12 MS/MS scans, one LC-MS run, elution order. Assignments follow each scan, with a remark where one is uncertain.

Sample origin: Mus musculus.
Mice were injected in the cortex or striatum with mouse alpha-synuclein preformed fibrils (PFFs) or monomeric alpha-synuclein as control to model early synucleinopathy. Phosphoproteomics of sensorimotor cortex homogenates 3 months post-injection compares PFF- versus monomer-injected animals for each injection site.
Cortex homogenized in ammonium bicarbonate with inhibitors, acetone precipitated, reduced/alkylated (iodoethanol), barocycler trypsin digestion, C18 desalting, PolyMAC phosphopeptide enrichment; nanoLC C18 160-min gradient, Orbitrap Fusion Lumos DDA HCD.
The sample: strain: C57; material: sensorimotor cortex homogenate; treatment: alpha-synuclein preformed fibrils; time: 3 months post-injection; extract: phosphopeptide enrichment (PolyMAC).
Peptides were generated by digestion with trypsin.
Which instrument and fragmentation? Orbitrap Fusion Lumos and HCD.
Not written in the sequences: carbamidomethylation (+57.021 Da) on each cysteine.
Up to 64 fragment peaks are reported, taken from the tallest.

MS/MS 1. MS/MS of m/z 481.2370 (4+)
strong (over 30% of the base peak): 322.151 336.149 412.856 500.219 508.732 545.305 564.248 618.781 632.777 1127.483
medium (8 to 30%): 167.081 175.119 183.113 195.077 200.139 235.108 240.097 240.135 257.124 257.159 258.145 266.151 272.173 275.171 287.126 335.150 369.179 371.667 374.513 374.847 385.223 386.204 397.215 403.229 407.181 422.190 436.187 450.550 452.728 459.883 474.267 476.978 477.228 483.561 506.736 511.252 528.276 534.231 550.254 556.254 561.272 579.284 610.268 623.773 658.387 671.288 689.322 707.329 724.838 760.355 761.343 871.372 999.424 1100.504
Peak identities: {"275.171": "y2+ +QK", "403.229": "y3+ +Q", "474.267": "y4+ +A", "545.305": "y5+ +A", "658.387": "y6+ +I", "534.231": "b4+", "671.288": "b5+ +H", "336.149": "b5++", "371.667": "b6++ +A", "871.372": "b7+ +E", "436.187": "b7++", "999.424": "b8+ +Q", "500.219": "b8++", "1127.483": "b9+ +Q", "564.248": "b9++", "632.777": "b10++ +H", "422.190": "b10+++", "689.322": "b11++ +I", "459.883": "b11+++", "724.838": "b12++ +A", "483.561": "b12+++", "760.355": "b13++ +A", "257.159": "y2-H2O+", "258.145": "y2-NH3+", "385.223": "y3-H2O+", "386.204": "y3-NH3+", "528.276": "y5-NH3+", "623.773": "b10-H2O++", "235.108": "a2+", "476.978": "precursor-NH3++++", "257.124": "internal-QQ", "477.228": "precursor-NH3++++ iso1"}
Candidate: DFRDHAEQQHIAAQQK - very strong
PTMs: none
Calculated mass: 1920.9191 Da
Precursor error: -0.1 ppm
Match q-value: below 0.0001
Protein: SOSS complex subunit C (Inip, Q3TXT3)
Observed mass: 1920.919 Da

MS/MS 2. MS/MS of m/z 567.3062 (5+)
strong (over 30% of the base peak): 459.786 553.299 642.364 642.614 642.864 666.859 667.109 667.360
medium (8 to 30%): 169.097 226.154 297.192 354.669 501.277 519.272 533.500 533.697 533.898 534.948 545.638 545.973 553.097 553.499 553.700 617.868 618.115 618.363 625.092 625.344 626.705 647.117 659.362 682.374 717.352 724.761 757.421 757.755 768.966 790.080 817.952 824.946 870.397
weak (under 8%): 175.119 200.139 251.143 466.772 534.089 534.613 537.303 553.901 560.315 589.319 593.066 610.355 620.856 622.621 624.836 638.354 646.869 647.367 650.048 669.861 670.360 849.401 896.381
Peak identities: {"175.119": "y1+ +R", "459.786": "y8++", "669.861": "y11++ +PRS[+79.9663]", "817.952": "y14++ +PAK", "545.638": "y14+++", "589.319": "y15+++ +M", "659.362": "y17+++ +PL", "790.080": "y20+++ +PKS[+79.9663]", "553.097": "y24^5", "169.097": "b2+ +AP", "768.966": "y14-H3PO4++", "545.973": "y14+++ iso1", "553.299": "y24^5 iso1", "553.499": "y24^5 iso2", "553.700": "y24^5 iso3", "670.360": "y11++ iso1"}
Candidate: APPAKPKS[+79.9663]PLMPAKPRS[+79.9663]PPRPAKPR - strong
PTMs: phosphorylation on S8 and phosphorylation on S17
Calculated mass: 2831.4911 Da
Precursor error: +1.2 ppm
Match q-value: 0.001
Protein: Myelin-associated oligodendrocyte basic protein (Mobp, Q9D2P8)
Observed mass: 2831.495 Da

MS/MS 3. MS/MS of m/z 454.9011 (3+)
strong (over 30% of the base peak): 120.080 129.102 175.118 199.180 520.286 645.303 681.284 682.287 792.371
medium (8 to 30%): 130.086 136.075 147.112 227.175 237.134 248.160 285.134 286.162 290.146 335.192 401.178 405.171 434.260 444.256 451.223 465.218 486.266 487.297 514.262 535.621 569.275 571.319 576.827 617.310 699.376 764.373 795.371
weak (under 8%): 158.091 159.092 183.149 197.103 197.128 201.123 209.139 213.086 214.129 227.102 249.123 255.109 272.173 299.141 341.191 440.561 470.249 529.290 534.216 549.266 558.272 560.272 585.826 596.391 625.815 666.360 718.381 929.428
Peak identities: {"147.112": "y1+ +K", "248.160": "y2+ +T", "335.192": "y3+ +S", "434.260": "y4+ +V", "571.319": "y5+ +H", "286.162": "y5++", "718.381": "y6+ +F", "401.178": "b3+ +DRE", "514.262": "b4+ +I", "645.303": "b5+ +M", "792.371": "b6+ +F", "929.428": "b7+ +H", "465.218": "b7++", "558.272": "b9++ +VS", "129.102": "y1-H2O+", "130.086": "y1-NH3+", "255.109": "b2-NH3+", "249.123": "b4-NH3++", "549.266": "b9-H2O++", "486.266": "a4+", "617.310": "a5+", "764.373": "a6+", "120.080": "immonium F"}
Candidate: DREIMFHVSTK - very strong
PTMs: none
Calculated mass: 1361.6762 Da
Precursor error: +3.9 ppm
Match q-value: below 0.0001
Protein: Rap1 GTPase-activating protein 2 (Rap1gap2, Q5SVL6)
Observed mass: 1361.681 Da

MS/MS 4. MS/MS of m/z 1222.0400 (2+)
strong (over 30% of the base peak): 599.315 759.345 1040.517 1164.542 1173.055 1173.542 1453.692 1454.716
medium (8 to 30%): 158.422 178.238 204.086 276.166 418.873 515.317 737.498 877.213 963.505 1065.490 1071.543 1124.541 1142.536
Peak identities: {"276.166": "y2+ +TR", "599.315": "y5+ +PPE", "759.345": "y6+ +C", "1040.517": "y9+ +PAL", "1124.541": "y10-NH3+", "1173.055": "precursor-H3PO4++"}
Candidate: SSPVNNHSS[+79.9663]PSQTPALCPPETR - very weak; else SS[+79.9663]PVNNHSSPSQTPALCPPETR - very weak; else S[+79.9663]SPVNNHSSPSQTPALCPPETR - very weak; else SSPVNNHS[+79.9663]SPSQTPALCPPETR - very weak
Positional isomers that this scan does not fully resolve.
Observed mass: 2442.065 Da

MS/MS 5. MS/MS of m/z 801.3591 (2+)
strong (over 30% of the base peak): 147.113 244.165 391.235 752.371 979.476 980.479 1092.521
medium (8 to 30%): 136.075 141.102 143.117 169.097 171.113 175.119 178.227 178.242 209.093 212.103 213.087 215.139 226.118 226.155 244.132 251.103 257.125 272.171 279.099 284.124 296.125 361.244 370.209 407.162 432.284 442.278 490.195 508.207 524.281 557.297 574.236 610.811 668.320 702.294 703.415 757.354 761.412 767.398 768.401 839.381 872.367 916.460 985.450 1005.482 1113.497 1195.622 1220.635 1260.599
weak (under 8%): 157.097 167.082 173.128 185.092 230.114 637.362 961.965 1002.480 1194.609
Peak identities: {"147.113": "y1+ +K", "244.165": "y2+ +P", "391.235": "y3+ +F", "761.412": "y6+ +ELQ", "1005.482": "y8+ +DE", "1092.521": "y9+ +S", "1220.635": "y10+ +K", "610.811": "y10++", "668.320": "y11++ +D", "226.155": "y2-H2O+", "169.097": "b2-H3PO4+", "284.124": "b3-H3PO4+", "872.367": "b8-H3PO4+", "985.450": "b9-H3PO4+", "1113.497": "b10-H3PO4+", "1260.599": "b11-H3PO4+", "752.371": "precursor-H3PO4++"}
Candidate: S[+79.9663]VDKSDEELQFPK - very strong
PTMs: phosphorylation on S1
Calculated mass: 1600.7022 Da
Precursor error: +0.9 ppm
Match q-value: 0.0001
Protein: Protein spire homolog 1 (Spire1, Q52KF3)
Observed mass: 1600.704 Da

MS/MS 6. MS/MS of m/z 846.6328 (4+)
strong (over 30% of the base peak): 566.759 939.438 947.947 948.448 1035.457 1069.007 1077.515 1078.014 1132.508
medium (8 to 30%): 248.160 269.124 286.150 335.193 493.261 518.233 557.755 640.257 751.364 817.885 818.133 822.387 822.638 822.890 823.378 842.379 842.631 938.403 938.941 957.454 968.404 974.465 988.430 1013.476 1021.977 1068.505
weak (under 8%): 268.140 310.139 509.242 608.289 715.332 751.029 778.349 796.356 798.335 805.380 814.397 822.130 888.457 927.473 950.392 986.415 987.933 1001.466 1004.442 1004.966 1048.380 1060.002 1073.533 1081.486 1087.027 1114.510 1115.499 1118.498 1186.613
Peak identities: {"248.160": "y2+ +TK", "335.193": "y3+ +S", "493.261": "y5+ +SA", "608.289": "y6+ +D", "823.378": "y8+ +NT", "938.403": "y9+ +D", "1035.457": "y10+ +P", "518.233": "y10++", "1132.508": "y11+ +P", "566.759": "y11++", "286.150": "b2+ +ER", "817.885": "b15++", "1114.510": "y11-H2O+", "557.755": "y11-H2O++", "1001.466": "y18-NH3++", "268.140": "b2-H2O+", "269.124": "b2-NH3+", "509.242": "b5-H3PO4+", "796.356": "b8-H3PO4+", "968.404": "b10-H3PO4+", "1048.380": "b10-H2O+", "1081.486": "b11-H3PO4+", "947.947": "b18-H3PO4++", "987.933": "b18-H2O++", "988.430": "b18-NH3++", "1013.476": "b19-H3PO4++", "1077.515": "b20-H3PO4++", "822.130": "precursor-H3PO4++++", "842.379": "precursor-NH3++++", "310.139": "internal-PPD", "640.257": "internal-PPDNTD", "822.387": "precursor-H3PO4++++ iso1", "822.638": "precursor-H3PO4++++ iso2", "822.890": "precursor-H3PO4++++ iso3", "842.631": "precursor-NH3++++ iso1", "948.448": "b18-H3PO4++ iso1", "1078.014": "b20-H3PO4++ iso1"}
Candidate: ERPGS[+79.9663]TGEGDLVSLRENDMKPPDNTDSASTK - weak; else ERPGSTGEGDLVS[+79.9663]LRENDMKPPDNTDSASTK - very weak; else ERPGST[+79.9663]GEGDLVSLRENDMKPPDNTDSASTK - very weak
Positional isomers that this scan does not fully resolve.
Protein: G protein-regulated inducer of neurite outgrowth 1 (Gprin1, Q3UNH4)
Observed mass: 3382.502 Da

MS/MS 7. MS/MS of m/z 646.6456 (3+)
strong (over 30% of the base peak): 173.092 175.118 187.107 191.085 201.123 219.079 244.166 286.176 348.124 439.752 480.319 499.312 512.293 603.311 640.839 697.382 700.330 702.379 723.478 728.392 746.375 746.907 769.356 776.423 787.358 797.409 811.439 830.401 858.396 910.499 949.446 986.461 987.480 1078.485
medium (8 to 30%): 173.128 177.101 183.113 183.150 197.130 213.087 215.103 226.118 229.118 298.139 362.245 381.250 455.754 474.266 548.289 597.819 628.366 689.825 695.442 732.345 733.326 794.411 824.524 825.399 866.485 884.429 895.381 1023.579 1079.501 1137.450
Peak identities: {"175.118": "y1+ +R", "499.312": "y4+ +PAR", "695.442": "y6+ +PV", "689.825": "y13++", "219.079": "b2+ +SM", "348.124": "b3+ +E", "746.375": "b7+", "439.752": "y9-H3PO4++", "640.839": "y13-H3PO4++", "697.382": "y14-H3PO4++", "746.907": "y15-H3PO4++", "811.439": "y16-H3PO4++", "191.085": "a2+"}
Candidate: SMEVLSVTDGGS[+79.9663]PVPARR - strong; else SMEVLS[+79.9663]VTDGGSPVPARR - very weak
Positional isomers that this scan does not fully resolve.
PTMs: phosphorylation on S12
Calculated mass: 1936.9078 Da
Precursor error: +3.7 ppm
Protein: Serine/threonine-protein kinase BRSK2 (Brsk2, Q69Z98)
Observed mass: 1936.915 Da

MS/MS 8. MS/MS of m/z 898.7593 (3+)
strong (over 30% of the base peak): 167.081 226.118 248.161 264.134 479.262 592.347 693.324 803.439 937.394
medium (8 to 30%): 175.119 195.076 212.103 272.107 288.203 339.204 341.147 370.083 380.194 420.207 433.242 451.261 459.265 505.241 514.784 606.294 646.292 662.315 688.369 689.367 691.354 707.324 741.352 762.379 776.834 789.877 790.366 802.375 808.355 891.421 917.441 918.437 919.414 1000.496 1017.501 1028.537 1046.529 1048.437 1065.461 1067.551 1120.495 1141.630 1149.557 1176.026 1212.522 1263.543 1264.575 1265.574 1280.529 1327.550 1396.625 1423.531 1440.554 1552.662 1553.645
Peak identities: {"248.161": "y2+ +TK", "433.242": "y4+ +AN", "662.315": "y6+ +ND", "790.366": "y7+ +Q", "891.421": "y8+ +T", "1120.495": "y10+ +DN", "1280.529": "y11+ +C", "1440.554": "y12+ +C", "1553.645": "y13+ +L", "380.194": "b3+ +LEH", "479.262": "b4+ +V", "592.347": "b5+ +L", "803.439": "b7+ +PN", "1028.537": "b9+ +PQ", "514.784": "b9++", "1141.630": "b10+ +L", "1423.531": "y12-NH3+", "1265.574": "b22-H2O++", "339.204": "internal-PQL"}
Candidate: LEHVLPNPQLLCCDNTQNDANTK - very strong
PTMs: only the fixed ones
Calculated mass: 2693.2537 Da
Precursor error: +0.9 ppm
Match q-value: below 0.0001
Protein: SH3-containing GRB2-like protein 3-interacting protein 1 (Sgip1, Q8VD37)
Observed mass: 2693.256 Da

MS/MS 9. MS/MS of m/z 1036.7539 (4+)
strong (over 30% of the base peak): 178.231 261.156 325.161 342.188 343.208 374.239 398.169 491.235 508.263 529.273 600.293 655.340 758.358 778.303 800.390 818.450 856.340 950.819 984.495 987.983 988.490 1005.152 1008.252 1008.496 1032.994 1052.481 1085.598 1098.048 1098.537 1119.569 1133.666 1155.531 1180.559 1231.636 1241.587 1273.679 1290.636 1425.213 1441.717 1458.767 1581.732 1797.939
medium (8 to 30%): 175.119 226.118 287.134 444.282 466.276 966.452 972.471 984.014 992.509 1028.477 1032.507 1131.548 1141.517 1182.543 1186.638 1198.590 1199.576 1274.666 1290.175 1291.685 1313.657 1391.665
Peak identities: {"261.156": "y2+ +NK", "374.239": "y3+ +L", "1458.767": "y12+", "1797.939": "y15+ +PEL", "1098.048": "y19++", "1425.213": "y26++", "342.188": "b3+ +QGR", "1441.717": "y12-NH3+", "325.161": "b3-NH3+", "508.263": "b5-H3PO4+", "966.452": "b18-H2O++", "1032.507": "precursor-NH3++++"}
Candidate: QGRPS[+79.9663]PTS[+79.9663]PVKPSSPASKPDGQPELPLTDREMEILNK - weak; else QGRPS[+79.9663]PT[+79.9663]SPVKPSSPASKPDGQPELPLTDREMEILNK - very weak
Positional isomers that this scan does not fully resolve.
Observed mass: 4142.986 Da

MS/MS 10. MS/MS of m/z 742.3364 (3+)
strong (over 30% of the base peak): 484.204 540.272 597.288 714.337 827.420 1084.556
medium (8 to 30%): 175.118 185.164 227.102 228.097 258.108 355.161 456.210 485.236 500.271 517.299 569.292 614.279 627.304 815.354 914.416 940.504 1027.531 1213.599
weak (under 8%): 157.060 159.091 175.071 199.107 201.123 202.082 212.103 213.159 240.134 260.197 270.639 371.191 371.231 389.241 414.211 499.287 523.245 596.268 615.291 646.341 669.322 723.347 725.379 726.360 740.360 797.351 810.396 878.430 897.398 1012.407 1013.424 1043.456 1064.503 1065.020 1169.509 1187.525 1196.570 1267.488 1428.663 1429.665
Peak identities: {"175.118": "y1+ +R", "540.272": "y4+ +PHM", "270.639": "y4++", "627.304": "y5+ +S", "714.337": "y6+ +S", "827.420": "y7+ +I", "414.211": "y7++", "940.504": "y8+ +I", "1027.531": "y9+ +S", "1084.556": "y10+ +G", "1213.599": "y11+ +E", "878.430": "y16++", "175.071": "b2+ +SS", "1012.407": "b10+", "523.245": "y4-NH3+", "810.396": "y7-NH3+", "1196.570": "y11-NH3+", "157.060": "b2-H2O+", "228.097": "b3-H2O+", "485.236": "b6-H3PO4+", "614.279": "b7-H3PO4+", "815.354": "b9-H3PO4+", "914.416": "b10-H3PO4+", "1043.456": "b11-H3PO4+", "1187.525": "b13-H3PO4+", "1267.488": "b13-H2O+", "201.123": "internal-SI", "202.082": "internal-SN", "371.231": "internal-GSII"}
Candidate: SSAGS[+79.9663]LESNVEGSIISSPHMR - weak; else SSAGSLES[+79.9663]NVEGSIISSPHMR - very weak; else SS[+79.9663]AGSLESNVEGSIISSPHMR - very weak; else S[+79.9663]SAGSLESNVEGSIISSPHMR - very weak
Positional isomers that this scan does not fully resolve.
Protein: IQ motif and Sec7 domain 1 (Iqsec1, E9PUA3)
Observed mass: 2223.987 Da

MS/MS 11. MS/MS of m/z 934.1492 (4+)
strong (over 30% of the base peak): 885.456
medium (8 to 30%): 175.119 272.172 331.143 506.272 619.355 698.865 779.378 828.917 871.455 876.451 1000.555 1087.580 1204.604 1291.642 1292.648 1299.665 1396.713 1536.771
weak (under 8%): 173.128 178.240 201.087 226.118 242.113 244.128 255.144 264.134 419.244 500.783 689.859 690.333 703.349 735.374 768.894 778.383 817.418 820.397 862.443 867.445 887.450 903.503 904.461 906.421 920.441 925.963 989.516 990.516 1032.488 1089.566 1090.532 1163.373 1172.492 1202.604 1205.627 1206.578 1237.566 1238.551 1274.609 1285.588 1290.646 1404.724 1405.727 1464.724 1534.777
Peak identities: {"175.119": "y1+ +R", "272.172": "y2+ +P", "419.244": "y3+ +F", "506.272": "y4+ +S", "619.355": "y5+ +L", "903.503": "y8+ +GNL", "1000.555": "y9+ +P", "500.783": "y9++", "1087.580": "y10+ +S", "1202.604": "y11+ +D", "1299.665": "y12+ +P", "1396.713": "y13+ +P", "698.865": "y13++", "201.087": "b2+ +AE", "1163.373": "b10+", "255.144": "y2-NH3+", "689.859": "y13-H2O++", "1536.771": "y15-H3PO4+", "768.894": "y15-H3PO4++", "242.113": "internal-SPG"}
Candidate: AEEEECENDGVGGSLLCSYGT[+79.9663]PPDSPGNLLSFPR - moderate; else AEEEECENDGVGGS[+79.9663]LLCSYGTPPDSPGNLLSFPR - very weak; else AEEEECENDGVGGSLLCSY[+79.9663]GTPPDSPGNLLSFPR - very weak
Positional isomers that this scan does not fully resolve.
Protein: Phosphatidylinositol 5-phosphate 4-kinase type-2 beta (Pip4k2b, Q80XI4)
Observed mass: 3732.568 Da
Probably co-isolated: AVCMLSNTTAIAEAWAR (2+, m/z 932.96): b3+ 331.143, y6+ 703.349, y10+ 1089.566, y12+ 1290.646

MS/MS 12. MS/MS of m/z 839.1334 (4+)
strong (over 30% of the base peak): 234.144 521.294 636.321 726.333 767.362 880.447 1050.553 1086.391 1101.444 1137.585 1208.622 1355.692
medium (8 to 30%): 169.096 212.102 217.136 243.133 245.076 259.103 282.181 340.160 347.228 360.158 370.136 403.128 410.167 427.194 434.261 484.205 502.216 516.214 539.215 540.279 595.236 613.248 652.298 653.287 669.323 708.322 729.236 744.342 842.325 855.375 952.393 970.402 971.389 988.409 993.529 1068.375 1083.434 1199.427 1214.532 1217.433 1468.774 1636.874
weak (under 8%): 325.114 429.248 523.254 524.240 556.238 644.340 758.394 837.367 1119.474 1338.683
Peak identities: {"234.144": "y2+ +SK", "347.228": "y3+ +I", "434.261": "y4+ +S", "521.294": "y5+ +S", "636.321": "y6+ +D", "767.362": "y7+ +M", "880.447": "y8+ +I", "993.529": "y9+ +I", "1050.553": "y10+ +G", "1137.585": "y11+ +S", "1208.622": "y12+ +A", "1355.692": "y13+ +F", "1468.774": "y14+ +I", "1636.874": "y16+ +PA", "729.236": "b6+", "842.325": "b7+ +L", "1086.391": "b9+ +ED", "1217.433": "b10+ +M", "502.216": "b5-H3PO4+", "744.342": "b7-H3PO4+", "988.409": "b9-H3PO4+", "1068.375": "b9-H2O+", "1199.427": "b10-H2O+", "169.096": "internal-PA", "212.102": "internal-NP", "243.133": "internal-EL", "245.076": "internal-ED", "259.103": "internal-SGN", "282.181": "internal-PAI", "340.160": "internal-GNPA", "360.158": "internal-DML", "429.248": "internal-PAIF"}
Candidate: TTTS[+79.9663]EELEDMLESGNPAIFASGIIMDSSISK - weak; else TT[+79.9663]TSEELEDMLESGNPAIFASGIIMDSSISK - very weak; else TTT[+79.9663]SEELEDMLESGNPAIFASGIIMDSSISK - very weak; else T[+79.9663]TTSEELEDMLESGNPAIFASGIIMDSSISK - very weak
Positional isomers that this scan does not fully resolve.
Protein: Syntaxin-1A (Stx1a, O35526)
Observed mass: 3352.504 Da